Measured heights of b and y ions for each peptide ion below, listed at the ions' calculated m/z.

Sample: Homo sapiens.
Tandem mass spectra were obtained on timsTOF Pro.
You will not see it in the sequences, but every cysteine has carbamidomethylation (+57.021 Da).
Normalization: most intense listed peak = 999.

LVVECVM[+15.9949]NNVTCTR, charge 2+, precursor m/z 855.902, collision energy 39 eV
213.160 999 b(2)
276.167 396 y(2)
436.197 763 y(3)
537.245 867 y(4)
601.301 321 b(5)
636.313 539 y(5)
700.370 591 b(6)
750.356 149 y(6)
847.405 528 b(7)
864.399 339 y(7)
961.448 276 b(8)
1011.435 505 y(8)
1075.491 431 b(9)
1110.503 534 y(9)
1270.534 402 y(10)
1399.576 373 y(11)
1498.645 166 y(12)

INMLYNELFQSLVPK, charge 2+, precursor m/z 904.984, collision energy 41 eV
244.166 583 y(2)
359.175 589 b(3)
472.259 973 b(4)
543.350 384 y(5)
635.322 999 b(5)
671.409 512 y(6)
818.477 320 y(7)
931.561 659 y(8)
991.492 659 b(8)
1060.604 685 y(9)
1266.619 211 b(10)
1337.710 301 y(11)
1353.651 160 b(11)

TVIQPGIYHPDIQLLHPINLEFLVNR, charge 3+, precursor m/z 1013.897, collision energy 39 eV
314.207 870 b(3)
442.266 755 b(4)
539.319 834 b(5)
676.378 999 y(11)^2
913.502 661 b(16)^2
962.028 661 b(17)^2
1004.552 72 y(8)
1009.547 697 b(9)
1016.073 208 y(17)^2
1117.636 302 y(9)
1166.134 467 y(19)^2
1214.689 582 y(10)
1299.713 589 y(22)^2
1363.742 712 y(23)^2